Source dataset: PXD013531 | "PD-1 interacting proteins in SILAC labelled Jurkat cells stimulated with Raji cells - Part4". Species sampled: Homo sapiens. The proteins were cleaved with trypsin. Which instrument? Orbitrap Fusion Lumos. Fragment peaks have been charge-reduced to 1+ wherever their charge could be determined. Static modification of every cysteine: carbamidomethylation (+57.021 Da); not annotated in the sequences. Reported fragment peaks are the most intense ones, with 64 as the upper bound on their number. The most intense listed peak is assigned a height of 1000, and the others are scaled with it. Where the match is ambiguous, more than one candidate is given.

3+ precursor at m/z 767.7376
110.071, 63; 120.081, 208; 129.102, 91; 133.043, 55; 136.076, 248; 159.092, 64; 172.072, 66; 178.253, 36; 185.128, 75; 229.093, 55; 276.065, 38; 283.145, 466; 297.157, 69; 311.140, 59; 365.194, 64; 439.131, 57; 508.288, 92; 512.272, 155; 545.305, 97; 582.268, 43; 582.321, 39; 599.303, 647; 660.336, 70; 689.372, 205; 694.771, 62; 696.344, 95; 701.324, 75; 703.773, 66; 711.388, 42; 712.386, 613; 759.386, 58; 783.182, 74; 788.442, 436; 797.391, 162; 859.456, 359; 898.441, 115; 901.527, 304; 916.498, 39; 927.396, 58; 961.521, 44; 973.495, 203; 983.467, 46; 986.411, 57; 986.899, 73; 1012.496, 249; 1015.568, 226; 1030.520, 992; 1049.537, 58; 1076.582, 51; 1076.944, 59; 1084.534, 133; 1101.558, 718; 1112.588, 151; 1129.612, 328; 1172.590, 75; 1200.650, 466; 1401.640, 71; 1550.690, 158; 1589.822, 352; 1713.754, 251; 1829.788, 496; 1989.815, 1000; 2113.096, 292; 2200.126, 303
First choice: VAGHPNIVINNAAGNFISPTER(+10.01), confident, 99%
PTMs: a heavy SILAC label on R22
Formula: C94[13C]6H159N27[15N]4O31
Error: +0.4 ppm
Explained intensity: 58%
Cleavages seen: 14 of 21
Protein's organism: Homo sapiens
Observed mass: 2300.191 Da
Fragment annotation: 185.13 = y1, 512.27 = y4, 599.30 = y5, 712.39 = y6, 859.46 = y7, 973.50 = y8, 1030.52 = y9, 1101.56 = y10, 1172.59 = y11, 365.19 = b4, 689.37 = b7, 788.44 = b8, 901.53 = b9, 1015.57 = b10, 508.29 = b10^2+, 1129.61 = b11, 1200.65 = b12, 1589.82 = b16, 1084.53 = y10-17, 2113.10 = y20-18, 1112.59 = b11-17, 172.07 = internal-GN, 229.09 = internal-NN, 110.07 = imm(H), 120.08 = imm(F)